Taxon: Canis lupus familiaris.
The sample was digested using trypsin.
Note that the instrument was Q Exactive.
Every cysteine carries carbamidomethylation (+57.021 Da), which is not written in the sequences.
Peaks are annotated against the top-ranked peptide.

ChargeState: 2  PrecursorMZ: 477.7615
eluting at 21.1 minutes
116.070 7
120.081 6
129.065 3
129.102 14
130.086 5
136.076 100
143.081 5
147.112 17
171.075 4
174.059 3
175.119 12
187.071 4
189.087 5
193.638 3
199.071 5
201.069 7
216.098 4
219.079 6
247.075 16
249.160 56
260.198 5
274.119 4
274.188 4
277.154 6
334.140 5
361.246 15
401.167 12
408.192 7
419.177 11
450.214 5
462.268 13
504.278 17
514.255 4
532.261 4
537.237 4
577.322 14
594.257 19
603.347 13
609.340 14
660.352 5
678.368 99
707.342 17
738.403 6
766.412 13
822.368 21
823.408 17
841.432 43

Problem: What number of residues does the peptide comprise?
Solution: It contains 8 residues.

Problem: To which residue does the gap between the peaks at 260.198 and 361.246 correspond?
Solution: The distance between the peaks is 101.048, which fits the residue mass of threonine (T), 101.048.

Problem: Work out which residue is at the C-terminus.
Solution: K = lysine.

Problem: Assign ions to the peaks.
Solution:
- 147.11: y(1) +K
- 260.20: y(2) +I
- 361.25: y(3) +T
- 577.32: y(5) +SE
- 678.37: y(6) +T
- 841.43: y(7) +Y
- 277.15: b(2) +IY
- 129.10: y(1)-18
- 130.09: y(1)-17
- 660.35: y(6)-18
- 249.16: a(2)
- 171.08: TS-18 internal
- 189.09: TS internal
- 419.18: TSET internal
- 136.08: imm Y

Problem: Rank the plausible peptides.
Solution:
* IYTSETIK	99%

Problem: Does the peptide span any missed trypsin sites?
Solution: Zero.

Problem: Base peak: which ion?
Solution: That peak, m/z 136.076, is imm Y: the immonium ion of tyrosine.

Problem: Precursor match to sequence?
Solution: The calculated m/z equals 477.7608; accordingly, the error equals +1.6 ppm.

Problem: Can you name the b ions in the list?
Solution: b2.